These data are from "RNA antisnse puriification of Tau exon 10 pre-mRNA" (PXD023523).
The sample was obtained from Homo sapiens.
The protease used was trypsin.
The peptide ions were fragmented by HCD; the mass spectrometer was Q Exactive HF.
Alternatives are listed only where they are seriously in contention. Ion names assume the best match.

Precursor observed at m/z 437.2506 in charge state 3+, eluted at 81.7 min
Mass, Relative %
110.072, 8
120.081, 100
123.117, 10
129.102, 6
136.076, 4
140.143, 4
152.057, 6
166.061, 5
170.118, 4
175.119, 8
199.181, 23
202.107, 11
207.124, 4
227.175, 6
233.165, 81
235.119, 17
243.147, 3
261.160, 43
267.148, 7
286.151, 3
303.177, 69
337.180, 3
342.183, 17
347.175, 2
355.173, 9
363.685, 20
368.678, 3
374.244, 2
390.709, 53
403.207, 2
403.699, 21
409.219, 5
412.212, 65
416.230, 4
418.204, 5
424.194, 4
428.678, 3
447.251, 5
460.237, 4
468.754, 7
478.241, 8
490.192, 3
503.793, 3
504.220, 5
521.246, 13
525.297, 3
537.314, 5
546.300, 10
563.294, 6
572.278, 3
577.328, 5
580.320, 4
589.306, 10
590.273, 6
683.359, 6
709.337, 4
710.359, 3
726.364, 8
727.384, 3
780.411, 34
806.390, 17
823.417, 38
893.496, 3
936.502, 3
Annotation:
y1 +R: 175.12
y2 +Q: 303.18
y3 +D: 418.20
y4 +K[+43.0058]: 589.31
y5 +H: 726.36
y5++: 363.69
y6 +P: 823.42
y6++: 412.21
y7 +L: 936.50
y7++: 468.75
y8++ +L: 525.30
b2 +LF: 261.16
b3 +L: 374.24
y2-NH3: 286.15
y4-NH3: 572.28
y5-NH3: 709.34
y5-NH3++: 355.17
y6-NH3: 806.39
y6-H2O++: 403.21
y6-NH3++: 403.70
y7-NH3++: 460.24
b2-H2O: 243.15
a2: 233.17
int(LL-CO): 199.18
int(PH-CO): 207.12
int(LL): 227.18
int(PH): 235.12
int(HK[+43.0058]D): 424.19
int(PHK[+43.0058]D): 521.25
imm(H): 110.07
imm(F): 120.08
Potential peptides:
1) LFLLPHK[+43.0058]DQR, probability 90%
Modifications: carbamylation on K7; Bond coverage: 8 of 9; From protein: FACT complex subunit SSRP1 (SSRP1, Q08945); Protein positions: 242-251; Residues whose order the peaks leave open: L1-F2